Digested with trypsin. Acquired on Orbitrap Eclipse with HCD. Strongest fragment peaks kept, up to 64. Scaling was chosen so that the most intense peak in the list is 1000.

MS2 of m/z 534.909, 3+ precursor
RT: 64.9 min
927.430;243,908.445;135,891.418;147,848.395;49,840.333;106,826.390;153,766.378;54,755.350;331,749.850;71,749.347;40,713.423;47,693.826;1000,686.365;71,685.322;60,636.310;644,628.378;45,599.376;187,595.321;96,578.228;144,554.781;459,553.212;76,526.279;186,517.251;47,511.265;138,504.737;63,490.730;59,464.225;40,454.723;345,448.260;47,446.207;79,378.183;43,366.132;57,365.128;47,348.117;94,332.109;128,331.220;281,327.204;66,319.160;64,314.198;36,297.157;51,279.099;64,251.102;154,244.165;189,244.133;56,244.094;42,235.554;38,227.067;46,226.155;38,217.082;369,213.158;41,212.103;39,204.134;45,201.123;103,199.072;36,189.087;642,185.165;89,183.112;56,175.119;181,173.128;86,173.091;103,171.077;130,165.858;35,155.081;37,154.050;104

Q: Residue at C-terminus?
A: The residue is arginine (R).

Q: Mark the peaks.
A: 175.119 is y1+, 331.220 is y2+, 908.445 is y7+, 454.723 is y7++, 511.265 is y8++, 554.781 is y9++, 636.310 is y10++, 693.826 is y11++, 217.082 is b2+, 332.109 is b3+, 314.198 is y2-NH3+, 891.418 is y7-NH3+, 446.207 is y7-NH3++, 685.322 is y11-NH3++, 749.347 is y12-H2O++, 199.072 is b2-H2O+, 189.087 is a2+, 173.128 is int. SL-CO, 183.112 is int. SL-H2O, 201.123 is int. SL, 251.102 is int. YS, 279.099 is int. DY, 348.117 is int. DYS-H2O, 366.132 is int. DYS, 578.228 is int. PAYMD, 749.850 is y12-H2O++ isotope

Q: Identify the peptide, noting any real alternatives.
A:
1. SEDYSLPAYMDRR (confidence 99%)

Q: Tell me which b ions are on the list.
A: b2 and b3.

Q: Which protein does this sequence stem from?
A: Cytochrome c oxidase subunit 4 (LOC100770670, G3GRW1), residues 30 to 42.

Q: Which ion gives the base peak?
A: m/z 693.826 is y11++: the last 11 residues (DYSLPAYMDRR), charge 2+.

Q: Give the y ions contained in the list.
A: y1, y2, y7, y8, y9, y10 and y11.